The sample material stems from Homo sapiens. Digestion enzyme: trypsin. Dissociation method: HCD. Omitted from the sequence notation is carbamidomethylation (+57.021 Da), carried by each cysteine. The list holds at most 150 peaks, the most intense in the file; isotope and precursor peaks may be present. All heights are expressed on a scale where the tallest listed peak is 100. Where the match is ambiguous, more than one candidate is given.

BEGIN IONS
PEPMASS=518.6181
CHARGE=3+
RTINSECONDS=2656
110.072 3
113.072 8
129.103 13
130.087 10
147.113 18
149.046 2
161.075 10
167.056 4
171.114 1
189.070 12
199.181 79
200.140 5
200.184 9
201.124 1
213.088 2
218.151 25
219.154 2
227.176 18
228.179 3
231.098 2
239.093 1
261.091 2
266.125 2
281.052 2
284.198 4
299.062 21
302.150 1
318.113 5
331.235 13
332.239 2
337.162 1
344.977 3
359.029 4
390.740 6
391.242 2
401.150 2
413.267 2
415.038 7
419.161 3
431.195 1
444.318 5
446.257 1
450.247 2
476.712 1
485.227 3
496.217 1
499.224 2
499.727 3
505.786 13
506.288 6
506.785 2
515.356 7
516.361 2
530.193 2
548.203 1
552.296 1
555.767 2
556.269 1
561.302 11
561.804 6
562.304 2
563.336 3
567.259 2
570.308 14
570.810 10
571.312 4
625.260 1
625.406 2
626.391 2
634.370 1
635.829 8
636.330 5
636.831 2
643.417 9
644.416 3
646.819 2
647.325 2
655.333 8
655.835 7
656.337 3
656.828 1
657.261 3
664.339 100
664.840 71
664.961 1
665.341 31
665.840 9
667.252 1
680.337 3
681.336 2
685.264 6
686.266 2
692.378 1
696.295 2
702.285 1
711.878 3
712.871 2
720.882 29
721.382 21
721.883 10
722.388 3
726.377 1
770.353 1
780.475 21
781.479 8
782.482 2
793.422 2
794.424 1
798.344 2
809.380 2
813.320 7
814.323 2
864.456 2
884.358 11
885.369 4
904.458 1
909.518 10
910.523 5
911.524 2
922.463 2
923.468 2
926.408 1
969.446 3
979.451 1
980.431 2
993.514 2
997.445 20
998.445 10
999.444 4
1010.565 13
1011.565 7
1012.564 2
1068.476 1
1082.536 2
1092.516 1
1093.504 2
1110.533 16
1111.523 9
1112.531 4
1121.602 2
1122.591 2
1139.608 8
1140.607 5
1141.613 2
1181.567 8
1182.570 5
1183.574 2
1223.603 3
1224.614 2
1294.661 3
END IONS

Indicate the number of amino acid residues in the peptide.
The peptide has 14 residues.

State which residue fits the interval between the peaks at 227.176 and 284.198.
Taking the difference yields 57.022, in agreement with glycine (G), residue mass 57.021.

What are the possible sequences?
LLGMETEHQALLAK, 0.99

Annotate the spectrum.
y1 147.113; y2 218.151; y3 331.235; y4 444.318; y5 515.356; y6 643.417; y7 780.475; y7++ 390.740; y8 909.518; y9 1010.565; y9++ 505.786; y10 1139.608; y10++ 570.308; y11++ 635.829; y12++ 664.339; y13++ 720.882; b2 227.176; b3 284.198; b10 1110.533; b10++ 555.767; b11 1223.603; y1-H2O 129.103; y1-NH3 130.087; y2-H2O 200.140; y2-NH3 201.124; y6-NH3 626.391; y8-H2O++ 446.257; y10-H2O 1121.602; y10-NH3 1122.591; y10-H2O++ 561.302; y12-H2O++ 655.333; y13-H2O++ 711.878; b10-H2O 1092.516; b10-NH3 1093.504; a2 199.181; a10 1082.536; int. GM-CO 161.075; int. LG 171.114; int. GM 189.070; int. ET-H2O 213.088; int. ET 231.098; int. ME 261.091; int. HQ 266.125; int. GME 318.113; int. HQA 337.162; int. GMET 419.161; int. LGME 431.195; int. HQAL 450.247; int. TEHQ 496.217; H immonium 110.072; a2 13C 200.184; y2 13C 219.154; b2 13C 228.179; y3 13C 332.239; y7++ 13C 391.242; y9++ 13C 506.288; y9++ 13C2 506.785; y5 13C 516.361; b10++ 13C 556.269; y10-H2O++ 13C 561.804; y10-H2O++ 13C2 562.304; y10++ 13C 570.810; y10++ 13C2 571.312; y11++ 13C 636.330; y11++ 13C2 636.831; y6 13C 644.416; y12-H2O++ 13C 655.835; y12-H2O++ 13C2 656.337; y12++ 13C 664.840; y12++ 13C2 665.341; y12++ 13C3 665.840; y13++ 13C 721.382; y13++ 13C2 721.883; y13++ 13C3 722.388; y7 13C 781.479; y7 13C2 782.482; y8 13C 910.523; y8 13C2 911.524; y9 13C 1011.565; y9 13C2 1012.564; y10 13C 1140.607; y10 13C2 1141.613; b11 13C 1224.614

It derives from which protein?
Tuftelin (TUFT1, Q9NNX1), residues 236 to 249.